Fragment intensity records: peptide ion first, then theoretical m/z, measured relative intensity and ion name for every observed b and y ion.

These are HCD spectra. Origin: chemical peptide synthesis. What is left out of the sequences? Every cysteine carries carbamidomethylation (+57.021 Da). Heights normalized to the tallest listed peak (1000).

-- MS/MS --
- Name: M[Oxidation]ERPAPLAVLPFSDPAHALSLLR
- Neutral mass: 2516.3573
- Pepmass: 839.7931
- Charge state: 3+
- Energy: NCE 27
mz Height Annotation
712.388 1000 y13++
1423.769 562 y13
1094.603 519 b10
981.519 426 b9
441.729 383 b8++
491.263 377 b9++
882.450 370 b8
818.464 356 y15++
489.298 315 y9++
977.589 277 y9
713.382 222 b13++
768.930 170 y14++
1425.756 152 b13
547.805 127 b10++
1540.783 103 b14
1179.648 98 y11
809.499 78 y7
672.440 78 y6
405.253 78 y7++
406.210 78 b7++
1326.716 68 y12
1092.616 68 y10
601.403 57 y5
958.988 55 b18++
923.469 54 b17++
590.328 54 y11++
488.319 51 y4
811.413 38 b7
1536.853 32 y14
175.119 32 y1
546.812 30 y10++
601.276 28 b5
596.331 28 b11++
880.536 24 y8
1338.724 23 b12
1015.530 23 b19++
1043.096 23 y20++
288.203 18 y2
349.668 16 b6++
1172.130 16 b22++
433.186 15 b3
663.862 14 y12++

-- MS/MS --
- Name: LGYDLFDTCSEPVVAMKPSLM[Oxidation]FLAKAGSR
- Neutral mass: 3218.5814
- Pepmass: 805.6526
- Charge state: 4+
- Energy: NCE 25
mz Height Annotation
960.034 1000 y18++
449.203 468 b4
886.774 450 y24+++
812.439 382 y15++
640.358 351 y18+++
647.353 337 y12++
799.409 330 y22+++
837.752 312 y23+++
861.973 263 y16++
562.287 241 b5
1068.071 202 y20++
709.356 182 b6
776.921 161 y14++
1024.555 154 y19++
1293.698 150 y12
711.400 143 y13++
765.727 142 y21+++
589.342 108 y6
824.383 101 b7
924.469 94 y25+++
1301.535 93 b11
171.113 92 b2
334.176 77 b3
1256.124 71 y23++
1148.087 68 y21++
911.508 65 y17++
518.305 64 y5
175.119 60 y1
1198.610 57 y22++
962.811 56 y26+++
390.210 55 y4
319.172 45 y3
702.426 34 y7
683.373 32 y19+++
541.962 31 y15+++
498.768 26 y9++
295.174 23 y6++

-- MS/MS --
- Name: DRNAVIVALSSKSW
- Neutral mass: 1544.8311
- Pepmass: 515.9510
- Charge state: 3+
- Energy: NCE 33
mz Height Annotation
669.368 1000 b6
556.284 679 b5
594.288 506 y5
768.436 304 b7
839.473 288 b8
707.372 231 y6
778.409 216 y7
457.215 188 b4
507.256 180 y4
420.224 153 y3
384.722 145 b7++
335.188 109 b6++
292.129 68 y2
205.097 64 y1
671.378 59 b13++
877.478 58 y8
278.646 54 b5++
354.190 46 y6++
386.178 22 b3
229.111 13 b4++
520.298 11 b10++
952.557 8 b9
297.648 8 y5++
272.135 7 b2
990.562 5 y9
1126.621 4 b11

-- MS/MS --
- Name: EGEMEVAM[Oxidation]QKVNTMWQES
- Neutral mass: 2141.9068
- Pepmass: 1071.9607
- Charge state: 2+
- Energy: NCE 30
mz Height Annotation
316.114 1000 b3
576.197 396 b5
675.265 392 b6
447.154 387 b4
746.303 379 b7
187.071 353 b2
106.050 351 y1
549.230 325 y4
1468.656 297 y12
363.151 262 y3

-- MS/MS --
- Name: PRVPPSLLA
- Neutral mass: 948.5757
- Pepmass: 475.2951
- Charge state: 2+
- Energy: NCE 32
mz Height Annotation
747.451 1000 b7
634.367 340 b6
203.139 193 y2
374.229 67 b7++
317.687 40 b6++
254.161 35 b2
353.230 32 b3
860.535 19 b8
597.361 18 y6
430.771 12 b8++
274.171 12 b5++
450.282 10 b4
225.645 9 b4++
316.223 4 y3
852.530 3 y8

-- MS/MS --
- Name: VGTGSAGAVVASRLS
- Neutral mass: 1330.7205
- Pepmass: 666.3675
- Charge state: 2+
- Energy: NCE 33
mz Height Annotation
859.500 1000 y9
632.373 733 y6
731.441 571 y7
533.304 548 y5
930.537 449 y10
802.478 269 y8
1074.590 246 y12
1017.569 240 y11
462.267 207 y4
157.097 124 b2
258.145 91 b3
1232.659 70 y14
375.235 58 y3
601.294 56 b8
315.166 53 b4
1175.638 45 y13
700.362 40 b9
473.235 36 b6
402.198 26 b5
557.304 25 b13++
219.134 21 y2
799.431 20 b10
530.257 12 b7
616.833 11 y14++
588.323 11 y13++
106.050 7 y1
1113.601 7 b13
613.846 6 b14++

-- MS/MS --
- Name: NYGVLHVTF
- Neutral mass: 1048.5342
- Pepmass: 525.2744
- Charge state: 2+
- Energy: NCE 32
mz Height Annotation
166.086 1000 y1
772.435 758 y7
278.114 490 b2
503.261 445 y4
267.134 423 y2
335.135 301 b3
616.345 245 y5
715.414 106 y6

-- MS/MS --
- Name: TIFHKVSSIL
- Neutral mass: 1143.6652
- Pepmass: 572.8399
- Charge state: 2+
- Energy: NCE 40
mz Height Annotation
132.102 1000 y1
215.139 682 b2
627.361 332 b5
245.186 311 y2
499.266 302 b4
726.430 204 b6
813.462 169 b7
646.413 123 y6
900.494 117 b8
930.541 60 y8
362.207 51 b3

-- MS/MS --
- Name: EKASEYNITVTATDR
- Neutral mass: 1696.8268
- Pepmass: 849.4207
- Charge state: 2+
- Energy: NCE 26
mz Height Annotation
763.394 1000 y7
1153.585 708 y10
1440.697 707 y13
990.521 609 y9
563.278 583 y5
1369.659 548 y12
329.182 358 b3
876.479 358 y8
784.899 273 y14++
1282.627 271 y11
935.447 251 b8
662.347 220 y6
545.257 207 b5
175.119 185 y1
258.145 170 b2
1135.563 157 b10
462.231 148 y4
708.320 129 b6
822.363 123 b7
391.194 121 y3
416.214 116 b4
1523.722 105 b14
1036.495 79 b9
290.146 49 y2
1236.611 48 b11
1307.648 35 b12
720.852 25 y13++
1408.695 16 b13

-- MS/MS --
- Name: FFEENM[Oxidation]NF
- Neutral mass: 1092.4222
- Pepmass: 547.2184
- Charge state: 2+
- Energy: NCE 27
mz Height Annotation
295.144 1000 b2
166.086 872 y1
667.272 571 b5
424.187 462 b3
814.308 450 b6
280.129 366 y2
553.229 296 b4
928.351 242 b7
427.165 160 y3
541.208 138 y4
799.293 75 y6

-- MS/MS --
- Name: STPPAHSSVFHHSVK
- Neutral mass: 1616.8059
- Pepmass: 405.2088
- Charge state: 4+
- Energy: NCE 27
mz Height Annotation
477.249 1000 y13+++
444.898 554 y12+++
666.844 525 y12++
189.087 479 b2
470.272 264 y4
582.799 258 y10++
147.113 248 y1
607.331 183 y5
754.399 182 y6
618.318 170 y11++
514.270 125 y9++
333.213 118 y3
235.640 117 y4++
1027.532 113 y9
388.868 112 y10+++
377.703 108 y6++
304.169 107 y5++
412.548 64 y11+++
940.500 59 y8
427.238 39 y7++
246.181 38 y2
470.754 37 y8++
853.468 36 y7
574.778 30 b11++
864.421 14 b9
591.289 13 b6
343.182 12 y9+++
715.370 11 y13++
1164.591 10 y10
432.714 9 b9++
454.230 9 b5